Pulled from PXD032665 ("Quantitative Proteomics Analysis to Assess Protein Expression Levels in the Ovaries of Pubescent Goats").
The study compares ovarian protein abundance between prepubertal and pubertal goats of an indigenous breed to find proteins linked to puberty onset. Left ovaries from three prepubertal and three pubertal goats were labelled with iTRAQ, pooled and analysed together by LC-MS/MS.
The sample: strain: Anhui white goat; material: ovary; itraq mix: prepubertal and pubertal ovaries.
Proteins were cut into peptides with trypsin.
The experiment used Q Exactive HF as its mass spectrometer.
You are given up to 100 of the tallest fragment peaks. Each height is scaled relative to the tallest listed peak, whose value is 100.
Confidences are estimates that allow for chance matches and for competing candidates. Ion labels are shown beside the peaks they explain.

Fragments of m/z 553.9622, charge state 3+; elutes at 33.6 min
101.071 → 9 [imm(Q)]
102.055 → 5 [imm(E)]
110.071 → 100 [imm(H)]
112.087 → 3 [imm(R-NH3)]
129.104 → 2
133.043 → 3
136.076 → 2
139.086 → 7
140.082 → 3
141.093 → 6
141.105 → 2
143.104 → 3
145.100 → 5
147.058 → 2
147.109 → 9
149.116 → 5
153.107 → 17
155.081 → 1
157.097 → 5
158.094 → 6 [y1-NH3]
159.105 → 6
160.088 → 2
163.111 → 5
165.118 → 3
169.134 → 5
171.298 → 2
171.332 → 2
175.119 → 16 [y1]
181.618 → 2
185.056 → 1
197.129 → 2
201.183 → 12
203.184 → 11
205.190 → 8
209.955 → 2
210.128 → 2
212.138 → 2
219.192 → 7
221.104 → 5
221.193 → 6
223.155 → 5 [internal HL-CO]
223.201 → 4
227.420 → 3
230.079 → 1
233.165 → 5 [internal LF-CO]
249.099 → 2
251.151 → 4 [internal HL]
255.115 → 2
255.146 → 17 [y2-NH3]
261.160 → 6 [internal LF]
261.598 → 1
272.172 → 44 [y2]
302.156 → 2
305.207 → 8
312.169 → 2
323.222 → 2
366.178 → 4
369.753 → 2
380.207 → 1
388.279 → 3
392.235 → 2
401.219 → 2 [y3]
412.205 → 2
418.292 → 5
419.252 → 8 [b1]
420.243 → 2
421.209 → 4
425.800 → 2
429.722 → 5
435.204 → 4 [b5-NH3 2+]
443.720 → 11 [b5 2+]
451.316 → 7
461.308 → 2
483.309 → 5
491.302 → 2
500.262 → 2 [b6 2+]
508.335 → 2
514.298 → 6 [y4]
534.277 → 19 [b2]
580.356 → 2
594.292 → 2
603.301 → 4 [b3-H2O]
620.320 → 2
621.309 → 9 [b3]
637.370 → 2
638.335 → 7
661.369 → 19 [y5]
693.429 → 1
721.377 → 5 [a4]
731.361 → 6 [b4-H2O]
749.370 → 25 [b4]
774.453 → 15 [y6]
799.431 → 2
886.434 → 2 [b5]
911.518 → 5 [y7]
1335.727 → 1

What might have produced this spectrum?
[iTRAQ8plex]-NDSQHLFIEPR (high)

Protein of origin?
Gem-associated protein 5 (GEMIN5, A0A452G6F9), residues 142 to 152 (other genes whose proteins hold it: 2).

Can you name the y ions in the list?
y1, y2, y3, y4, y5, y6 and y7.

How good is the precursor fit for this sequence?
The calculated m/z comes out at 553.9634, for an error of -2.1 ppm.

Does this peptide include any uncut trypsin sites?
Missed sites: 0.